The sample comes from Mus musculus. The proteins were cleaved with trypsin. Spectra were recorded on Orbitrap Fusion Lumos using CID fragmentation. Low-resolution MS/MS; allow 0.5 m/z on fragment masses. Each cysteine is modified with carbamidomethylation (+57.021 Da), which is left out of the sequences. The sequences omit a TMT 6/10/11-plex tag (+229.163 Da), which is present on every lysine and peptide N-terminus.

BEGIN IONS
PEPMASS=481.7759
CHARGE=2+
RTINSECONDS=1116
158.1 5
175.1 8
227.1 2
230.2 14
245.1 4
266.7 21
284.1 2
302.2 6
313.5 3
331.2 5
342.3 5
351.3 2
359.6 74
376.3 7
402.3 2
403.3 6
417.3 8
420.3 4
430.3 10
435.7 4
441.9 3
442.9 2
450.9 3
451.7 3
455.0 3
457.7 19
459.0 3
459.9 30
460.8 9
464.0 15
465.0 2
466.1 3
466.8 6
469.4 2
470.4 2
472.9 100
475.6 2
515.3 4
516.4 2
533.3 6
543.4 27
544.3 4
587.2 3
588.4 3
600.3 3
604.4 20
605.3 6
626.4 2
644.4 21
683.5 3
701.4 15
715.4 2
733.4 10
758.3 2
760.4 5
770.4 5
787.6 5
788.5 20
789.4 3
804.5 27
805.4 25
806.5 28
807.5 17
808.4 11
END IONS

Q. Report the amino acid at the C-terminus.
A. Arginine, i.e. R.

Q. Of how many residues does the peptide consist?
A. The peptide is 7 residues long.

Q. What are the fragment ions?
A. 175.1 is y1 +R, 420.3 is y4 +TGS, 533.3 is y5 +I, 604.4 is y6 +A, 430.3 is b2 +EA, 543.4 is b3 +I, 644.4 is b4 +T, 701.4 is b5 +G, 788.5 is b6 +S, 158.1 is y1-NH3, 245.1 is y2-NH3, 302.2 is y3-NH3, 403.3 is y4-NH3, 626.4 is b4-H2O, 683.5 is b5-H2O, 770.4 is b6-H2O, 331.2 is a1, 760.4 is a6, 472.9 is precursor-H2O²⁺, 544.3 is b3+i, 605.3 is y6+i, 789.4 is b6+i

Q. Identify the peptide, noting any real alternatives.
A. EAITGSR
Conf.: 99%